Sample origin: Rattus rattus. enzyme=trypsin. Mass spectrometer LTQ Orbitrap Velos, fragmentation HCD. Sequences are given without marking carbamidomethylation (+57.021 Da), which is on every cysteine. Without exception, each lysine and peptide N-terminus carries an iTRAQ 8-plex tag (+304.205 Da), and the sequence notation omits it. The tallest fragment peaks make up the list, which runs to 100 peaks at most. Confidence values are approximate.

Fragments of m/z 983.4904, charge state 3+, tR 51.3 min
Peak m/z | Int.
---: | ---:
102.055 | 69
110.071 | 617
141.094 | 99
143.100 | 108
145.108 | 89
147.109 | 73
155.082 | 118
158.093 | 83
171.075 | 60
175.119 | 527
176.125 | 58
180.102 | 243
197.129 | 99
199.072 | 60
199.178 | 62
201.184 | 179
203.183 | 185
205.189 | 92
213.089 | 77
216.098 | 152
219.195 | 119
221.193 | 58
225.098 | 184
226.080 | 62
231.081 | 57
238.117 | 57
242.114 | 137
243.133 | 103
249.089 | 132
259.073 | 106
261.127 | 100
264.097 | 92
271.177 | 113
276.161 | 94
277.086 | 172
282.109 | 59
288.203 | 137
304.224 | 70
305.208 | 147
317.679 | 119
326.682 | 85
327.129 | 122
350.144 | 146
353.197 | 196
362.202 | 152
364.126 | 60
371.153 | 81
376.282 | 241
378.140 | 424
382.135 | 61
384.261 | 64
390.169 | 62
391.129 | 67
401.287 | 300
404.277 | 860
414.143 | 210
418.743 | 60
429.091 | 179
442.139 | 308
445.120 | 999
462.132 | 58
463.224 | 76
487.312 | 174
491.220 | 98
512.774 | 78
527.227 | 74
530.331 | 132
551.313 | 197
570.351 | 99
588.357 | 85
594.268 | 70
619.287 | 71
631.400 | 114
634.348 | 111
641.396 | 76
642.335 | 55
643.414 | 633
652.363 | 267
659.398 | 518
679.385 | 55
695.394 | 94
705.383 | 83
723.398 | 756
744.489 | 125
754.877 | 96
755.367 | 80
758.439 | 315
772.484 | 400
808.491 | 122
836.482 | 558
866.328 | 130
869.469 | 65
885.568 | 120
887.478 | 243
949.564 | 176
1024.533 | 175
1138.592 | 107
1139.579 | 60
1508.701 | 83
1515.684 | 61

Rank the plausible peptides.
- VM(ox)TAILM(ox)ENTPGSENHEDIELLR (0.99)

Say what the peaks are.
102.06 (imm(E)), 110.07 (imm(H)), 155.08 (int(PG)), 158.09 (y1-17), 175.12 (y1), 176.13 (y1 isotope), 216.10 (int(NT)), 231.08 (int(M(ox)T-18)), 242.11 (int(PGS)), 243.13 (int(IE)), 249.09 (int(M(ox)T)), 259.07 (int(M(ox)E-18)), 261.13 (int(LM(ox))), 271.18 (y2-17), 277.09 (int(M(ox)E)), 288.20 (y2), 305.21 (whole tag), 364.13 (int(HED-18)), 371.15 (int(PGSE)), 376.28 (a1), 382.14 (int(HED)), 384.26 (y3-17), 390.17 (int(LM(ox)E)), 391.13 (int(M(ox)EN)), 401.29 (y3), 404.28 (b1), 487.31 (b2-64), 512.77 (y8^2), 530.33 (y4), 551.31 (b2), 588.36 (b3-64), 634.35 (b3-18), 643.41 (y5), 652.36 (b3), 659.40 (b4-64), 705.38 (b4-18), 723.40 (b4), 754.88 (y13^2), 755.37 (y13^2 isotope), 758.44 (y6), 772.48 (b5-64), 808.49 (a5), 836.48 (b5), 869.47 (y7-18), 885.57 (b6-64), 887.48 (y7), 949.56 (b6), 1024.53 (y8), 1138.59 (y9), 1139.58 (y9 isotope), 1508.70 (y13)

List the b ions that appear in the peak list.
b1, b2, b3, b4, b5 and b6.

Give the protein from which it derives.
TOM1-like protein 1 (Tom1l1, F1LM81, Rattus norvegicus), residues 217 to 239.